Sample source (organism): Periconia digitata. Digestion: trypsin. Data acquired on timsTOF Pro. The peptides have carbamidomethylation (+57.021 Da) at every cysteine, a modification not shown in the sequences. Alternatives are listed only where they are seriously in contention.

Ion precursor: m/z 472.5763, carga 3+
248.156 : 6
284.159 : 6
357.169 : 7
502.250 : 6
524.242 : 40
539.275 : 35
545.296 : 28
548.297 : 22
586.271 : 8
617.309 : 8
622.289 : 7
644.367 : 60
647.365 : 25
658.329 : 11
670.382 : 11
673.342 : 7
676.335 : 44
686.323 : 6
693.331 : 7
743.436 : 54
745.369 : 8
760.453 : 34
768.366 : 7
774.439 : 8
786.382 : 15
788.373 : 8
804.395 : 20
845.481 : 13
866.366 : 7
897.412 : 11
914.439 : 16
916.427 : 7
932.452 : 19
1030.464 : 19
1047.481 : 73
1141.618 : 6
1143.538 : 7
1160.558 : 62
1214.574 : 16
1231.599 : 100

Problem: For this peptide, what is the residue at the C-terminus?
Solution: Lysine, K.

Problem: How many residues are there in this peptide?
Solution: Number of residues: 13.

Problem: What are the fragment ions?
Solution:
y2: 248.156
y9 2+: 524.242
y5: 539.275
y6-H2O: 658.329
y6: 676.335
y7-H2O: 786.382
y7: 804.395
y8-H2O: 914.439
y8: 932.452
y9-NH3: 1030.464
y9: 1047.481
y10-NH3: 1143.538
y10: 1160.558
y11-NH3: 1214.574
y11: 1231.599

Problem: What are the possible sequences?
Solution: ALAIDQQHGFSTK (0.99)

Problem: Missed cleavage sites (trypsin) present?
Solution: No missed cleavages.

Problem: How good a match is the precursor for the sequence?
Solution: Theory gives m/z 472.5808; the error is then -9.5 ppm.